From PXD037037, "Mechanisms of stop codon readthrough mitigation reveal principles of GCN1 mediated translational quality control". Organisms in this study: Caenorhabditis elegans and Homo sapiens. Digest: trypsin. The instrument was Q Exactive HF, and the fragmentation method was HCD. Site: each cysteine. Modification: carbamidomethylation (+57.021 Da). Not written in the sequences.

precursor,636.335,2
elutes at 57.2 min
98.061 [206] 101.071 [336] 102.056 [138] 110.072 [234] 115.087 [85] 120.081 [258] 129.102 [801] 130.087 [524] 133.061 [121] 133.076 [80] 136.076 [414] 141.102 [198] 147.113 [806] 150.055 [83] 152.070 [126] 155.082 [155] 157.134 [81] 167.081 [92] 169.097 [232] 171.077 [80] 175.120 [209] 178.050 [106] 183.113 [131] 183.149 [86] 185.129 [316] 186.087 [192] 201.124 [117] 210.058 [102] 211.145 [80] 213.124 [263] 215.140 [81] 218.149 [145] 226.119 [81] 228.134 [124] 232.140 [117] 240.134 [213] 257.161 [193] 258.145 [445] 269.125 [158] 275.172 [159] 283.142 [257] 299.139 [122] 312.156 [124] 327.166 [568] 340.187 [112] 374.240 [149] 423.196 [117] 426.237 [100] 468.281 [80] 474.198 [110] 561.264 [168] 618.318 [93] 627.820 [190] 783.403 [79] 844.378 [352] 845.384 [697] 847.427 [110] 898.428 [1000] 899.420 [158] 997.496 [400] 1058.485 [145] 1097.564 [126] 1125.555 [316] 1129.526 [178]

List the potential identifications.
(pyro)-QVTISRDDVQK
Chance of being right: 99%

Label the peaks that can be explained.
imm. Q at 101.071, y1-18 at 129.102, y1-17 at 130.087, y1 at 147.113, a2 at 183.113, y2-18 at 257.161, y2-17 at 258.145, y2 at 275.172, b3 at 312.156, y3 at 374.240, int(SRDD) at 474.198, precursor-17(2+) at 627.820, b7 at 783.403, y7 at 847.427, b8 at 898.428, b9 at 997.496, a10 at 1097.564, b10 at 1125.555

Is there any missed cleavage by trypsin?
It contains 1, located after R6.

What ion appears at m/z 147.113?
That peak, m/z 147.113, is y1: the last residue (K), charge 1+.